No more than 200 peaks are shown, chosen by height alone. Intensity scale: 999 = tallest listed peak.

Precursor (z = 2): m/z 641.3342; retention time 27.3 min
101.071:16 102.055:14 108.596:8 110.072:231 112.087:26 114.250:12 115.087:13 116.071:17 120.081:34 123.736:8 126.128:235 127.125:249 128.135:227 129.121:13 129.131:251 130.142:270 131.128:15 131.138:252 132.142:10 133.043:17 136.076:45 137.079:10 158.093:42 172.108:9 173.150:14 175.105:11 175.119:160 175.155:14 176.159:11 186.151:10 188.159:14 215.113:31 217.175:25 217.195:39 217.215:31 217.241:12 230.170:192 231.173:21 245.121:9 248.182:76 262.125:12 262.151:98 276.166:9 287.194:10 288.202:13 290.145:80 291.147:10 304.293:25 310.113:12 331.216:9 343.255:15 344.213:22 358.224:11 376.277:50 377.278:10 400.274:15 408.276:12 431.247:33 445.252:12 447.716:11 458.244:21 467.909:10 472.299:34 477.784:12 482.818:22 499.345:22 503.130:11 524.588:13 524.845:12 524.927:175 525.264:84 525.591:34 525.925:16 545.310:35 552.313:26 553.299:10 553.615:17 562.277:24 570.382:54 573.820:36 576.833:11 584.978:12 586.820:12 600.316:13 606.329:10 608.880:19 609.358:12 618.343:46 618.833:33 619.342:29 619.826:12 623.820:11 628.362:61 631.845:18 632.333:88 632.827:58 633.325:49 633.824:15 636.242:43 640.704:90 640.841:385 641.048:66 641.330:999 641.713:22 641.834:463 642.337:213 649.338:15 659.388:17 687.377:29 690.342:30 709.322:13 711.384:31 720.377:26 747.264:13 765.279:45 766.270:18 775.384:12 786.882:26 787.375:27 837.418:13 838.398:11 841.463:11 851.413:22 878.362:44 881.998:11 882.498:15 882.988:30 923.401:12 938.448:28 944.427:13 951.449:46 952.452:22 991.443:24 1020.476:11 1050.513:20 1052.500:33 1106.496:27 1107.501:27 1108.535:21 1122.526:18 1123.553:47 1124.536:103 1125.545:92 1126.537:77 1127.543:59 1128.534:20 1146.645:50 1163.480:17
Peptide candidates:
1) [TMT6plex]-NSMAGFGGVGR (secure)
Chemical formula: C51[13C]4H89N16[15N]O16S
Theoretical neutral mass: 1280.6498 Da
Precursor error: +3.1 ppm
Matched intensity: 52%
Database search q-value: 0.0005
Neutral mass: 1280.654 Da
Termini: one end was not made by the enzyme
Peak assignments: 112.09 [immonium R-NH3] | 120.08 [immonium F] | 126.13 [reporter] | 127.13 [reporter] | 128.14 [reporter] | 129.13 [reporter] | 130.14 [reporter] | 131.14 [reporter] | 132.14 [reporter+i] | 158.09 [y(1)-NH3] | 175.12 [y(1)] | 215.11 [y(2)-NH3] | 230.17 [tag ion] | 231.17 [tag ion+i] | 344.21 [b(1)] | 431.25 [b(2)] | 445.25 [y(5)] | 562.28 [b(3)] | 632.33 [p-H2O^2] | 641.33 [p^2] | 641.83 [p^2+i] | 642.34 [p^2+2i] | 649.34 [y(7)] | 690.34 [b(5)] | 720.38 [y(8)] | 837.42 [b(6)] | 851.41 [y(9)] | 938.45 [y(10)] | 951.45 [b(8)] | 952.45 [b(8)+i] | 1050.51 [b(9)]

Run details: Sample: Rattus norvegicus. Experimental condition: material: adenohypophysis; multiplexed conditions: negative control and GnRH (gonadorelin) treated. Protease: trypsin. The spectra come from Q Exactive HF, and fragmentation was by HCD.